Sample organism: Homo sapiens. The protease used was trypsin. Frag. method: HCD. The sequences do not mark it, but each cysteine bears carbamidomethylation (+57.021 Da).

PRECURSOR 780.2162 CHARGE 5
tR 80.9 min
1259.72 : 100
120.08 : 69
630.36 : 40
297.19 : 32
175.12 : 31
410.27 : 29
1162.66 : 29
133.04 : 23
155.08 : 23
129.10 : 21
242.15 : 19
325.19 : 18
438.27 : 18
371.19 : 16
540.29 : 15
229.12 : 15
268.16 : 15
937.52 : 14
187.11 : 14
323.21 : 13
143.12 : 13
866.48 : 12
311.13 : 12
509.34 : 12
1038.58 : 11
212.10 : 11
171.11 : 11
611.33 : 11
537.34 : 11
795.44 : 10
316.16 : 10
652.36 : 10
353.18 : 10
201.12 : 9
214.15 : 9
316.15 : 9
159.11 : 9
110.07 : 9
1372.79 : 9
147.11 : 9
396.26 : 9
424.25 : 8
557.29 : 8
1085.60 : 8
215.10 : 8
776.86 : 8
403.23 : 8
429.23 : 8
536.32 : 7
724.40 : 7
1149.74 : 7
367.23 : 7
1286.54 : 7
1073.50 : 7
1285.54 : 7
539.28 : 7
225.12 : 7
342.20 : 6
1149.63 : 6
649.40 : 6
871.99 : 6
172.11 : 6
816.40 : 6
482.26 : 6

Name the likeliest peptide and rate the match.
{"LGPGLVDAAQARPSDNCVFSVELQLPPKAAALAHLDR": "very strong"}

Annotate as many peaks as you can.
175.12 y1 +R, 403.23 y3 +LD, 540.29 y4 +H, 611.33 y5 +A, 724.40 y6 +L, 795.44 y7 +A, 866.48 y8 +A, 937.52 y9 +A, 1162.66 y11 +PK, 1259.72 y12 +P, 630.36 y12^2, 1372.79 y13 +L, 871.99 y16^2 +ELQ, 1038.58 y19^2 +FSV, 171.11 b2 +LG, 268.16 b3 +P, 325.19 b4 +G, 438.27 b5 +L, 537.34 b6 +V, 652.36 b7 +D, 1149.63 b12, 143.12 a2, 297.19 a4, 410.27 a5, 509.34 a6, 155.08 internal GP, 159.11 internal SV-CO, 187.11 internal SV, 201.12 internal VE-CO, 212.10 internal GPG, 214.15 internal LQ-CO, 215.10 internal VD, 229.12 internal VE, 242.15 internal LQ, 316.15 internal SVE, 323.21 internal PPK, 342.20 internal VEL, 353.18 internal ELQ-H2O, 367.23 internal PGLV, 371.19 internal ELQ, 429.23 internal SVEL, 482.26 internal PGLVD, 536.32 internal PPKAAA, 110.07 imm. H, 120.08 imm. F, 133.04 imm. C(cam)